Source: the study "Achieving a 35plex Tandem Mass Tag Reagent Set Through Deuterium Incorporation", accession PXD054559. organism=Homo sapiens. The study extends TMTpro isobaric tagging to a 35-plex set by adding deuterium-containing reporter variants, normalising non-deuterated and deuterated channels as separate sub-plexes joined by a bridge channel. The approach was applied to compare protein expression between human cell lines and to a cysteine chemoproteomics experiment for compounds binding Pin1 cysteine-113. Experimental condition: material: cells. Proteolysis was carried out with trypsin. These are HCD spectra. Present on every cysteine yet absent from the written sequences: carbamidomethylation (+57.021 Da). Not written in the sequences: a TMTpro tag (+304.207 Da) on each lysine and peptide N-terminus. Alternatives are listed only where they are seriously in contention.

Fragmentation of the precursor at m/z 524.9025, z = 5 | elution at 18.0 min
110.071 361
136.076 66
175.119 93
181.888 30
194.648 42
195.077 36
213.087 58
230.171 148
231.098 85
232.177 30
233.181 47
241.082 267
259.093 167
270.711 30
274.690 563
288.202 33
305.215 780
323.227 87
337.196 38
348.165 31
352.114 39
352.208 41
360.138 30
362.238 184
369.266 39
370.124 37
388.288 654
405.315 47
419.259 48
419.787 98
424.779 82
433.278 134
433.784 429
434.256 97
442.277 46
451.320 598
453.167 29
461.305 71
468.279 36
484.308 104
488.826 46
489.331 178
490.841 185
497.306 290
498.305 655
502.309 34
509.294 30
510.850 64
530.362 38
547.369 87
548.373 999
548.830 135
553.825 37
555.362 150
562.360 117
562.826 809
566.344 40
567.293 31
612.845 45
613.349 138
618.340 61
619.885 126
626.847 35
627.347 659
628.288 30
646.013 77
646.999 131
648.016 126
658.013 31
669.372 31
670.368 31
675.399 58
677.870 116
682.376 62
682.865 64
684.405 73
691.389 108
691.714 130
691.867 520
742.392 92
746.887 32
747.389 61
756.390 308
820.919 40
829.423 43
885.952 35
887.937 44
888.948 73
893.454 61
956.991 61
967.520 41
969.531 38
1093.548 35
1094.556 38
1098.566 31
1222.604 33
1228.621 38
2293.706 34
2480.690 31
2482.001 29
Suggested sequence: EKEEEEEEKPK
Match confidence: 0.99
Chemical formula: C90[13C]28H194N18[15N]8O38; Precursor error: +0.4 ppm; Bonds covered: 10 of 10; Organism: Homo sapiens; Order not shown by the fragments: none
Matched peaks: 451.320 y1 +K, 548.373 y2 +P, 274.690 y2(2+), 490.841 y3(2+) +K, 555.362 y4(2+) +E, 619.885 y5(2+) +E, 684.405 y6(2+) +E, 434.256 b1 +E, 433.784 b2(2+) +K, 498.305 b3(2+) +E, 562.826 b4(2+) +E, 627.347 b5(2+) +E, 691.867 b6(2+) +E, 756.390 b7(2+) +E, 820.919 b8(2+) +E, 691.714 b9(3+) +K, 530.362 y2-H2O, 675.399 y6-H2O(2+), 424.779 b2-H2O(2+), 553.825 b4-H2O(2+), 618.340 b5-H2O(2+), 682.865 b6-H2O(2+), 747.389 b7-H2O(2+), 231.098 internal EE-CO, 241.082 internal EE-H2O, 259.093 internal EE, 305.215 tag ion